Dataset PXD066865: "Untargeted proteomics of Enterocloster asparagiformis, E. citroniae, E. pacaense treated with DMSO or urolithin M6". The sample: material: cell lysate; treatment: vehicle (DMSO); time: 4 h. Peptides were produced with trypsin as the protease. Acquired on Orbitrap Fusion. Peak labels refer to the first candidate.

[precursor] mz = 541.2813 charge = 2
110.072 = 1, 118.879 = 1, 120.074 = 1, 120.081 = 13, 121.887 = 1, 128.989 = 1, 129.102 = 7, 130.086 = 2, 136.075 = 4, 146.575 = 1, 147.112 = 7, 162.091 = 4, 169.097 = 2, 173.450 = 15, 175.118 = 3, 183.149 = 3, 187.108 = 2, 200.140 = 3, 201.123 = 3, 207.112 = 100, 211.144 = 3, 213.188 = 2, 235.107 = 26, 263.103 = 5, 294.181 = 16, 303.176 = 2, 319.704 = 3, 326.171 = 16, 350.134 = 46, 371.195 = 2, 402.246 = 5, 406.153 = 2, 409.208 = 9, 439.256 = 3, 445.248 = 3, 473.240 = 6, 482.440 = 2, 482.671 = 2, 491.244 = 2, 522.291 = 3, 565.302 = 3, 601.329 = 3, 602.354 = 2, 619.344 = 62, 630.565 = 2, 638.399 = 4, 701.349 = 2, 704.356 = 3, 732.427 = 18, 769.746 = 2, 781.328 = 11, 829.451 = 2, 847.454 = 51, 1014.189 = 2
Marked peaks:
mz,ion
120.081,imm F
129.102,y1-H2O
130.086,y1-NH3
147.112,y1
183.149,internal LP-CO
207.112,a2
211.144,internal LP
235.107,b2
263.103,internal FD
294.181,y2
326.171,internal DLP
350.134,b3
409.208,y3
439.256,internal DLPL
473.240,internal FDLP
522.291,y4
601.329,y5-H2O
619.344,y5
732.427,y6
829.451,y7-H2O
847.454,y7
Proposed peptides:
- SFDLPLDFK (high)
Chemical formula: C52H76N10O15
Calculated mass: 1080.5492 Da
Bonds covered: 7 of 8
Neutral mass: 1080.548 Da
Order not fixed by the main ion series: S1-F2